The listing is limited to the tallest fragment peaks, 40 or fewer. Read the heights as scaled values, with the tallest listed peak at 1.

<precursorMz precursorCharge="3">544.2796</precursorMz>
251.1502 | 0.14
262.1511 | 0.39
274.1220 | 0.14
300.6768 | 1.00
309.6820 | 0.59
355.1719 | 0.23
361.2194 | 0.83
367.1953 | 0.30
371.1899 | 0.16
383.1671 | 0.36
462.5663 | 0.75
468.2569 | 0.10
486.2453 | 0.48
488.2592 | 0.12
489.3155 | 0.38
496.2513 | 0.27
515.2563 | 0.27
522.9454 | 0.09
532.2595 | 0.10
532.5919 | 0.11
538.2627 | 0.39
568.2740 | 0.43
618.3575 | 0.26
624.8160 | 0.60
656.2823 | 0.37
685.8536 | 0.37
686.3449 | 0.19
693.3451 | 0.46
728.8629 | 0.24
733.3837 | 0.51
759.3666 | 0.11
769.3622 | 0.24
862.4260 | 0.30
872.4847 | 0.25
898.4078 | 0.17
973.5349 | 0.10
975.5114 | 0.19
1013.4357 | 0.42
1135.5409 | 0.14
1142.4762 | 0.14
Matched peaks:
parent-CH4SO^3: 522.9454
y12^2: 685.8536
b12^2: 693.3451
b13^2: 728.8629
y13^2: 759.3666
Interpretation: IM(ox)AENVELRPSEAR [high]
Precursor mass error: +1.5 ppm | Intensity explained: 10% | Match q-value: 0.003 | Protein's organism: Myxococcus xanthus | Neutral mass: 1629.817 Da | Order taken from the database: A3-E12

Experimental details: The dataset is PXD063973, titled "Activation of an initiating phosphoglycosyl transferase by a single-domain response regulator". Sample: Myxococcus xanthus DK 1622. Recorded for this sample: strain: DK1622 background; material: cells. Enzymatic digestion was performed using trypsin. The fragmentation method was HCD, and the measurements were made on Orbitrap Exploris 480.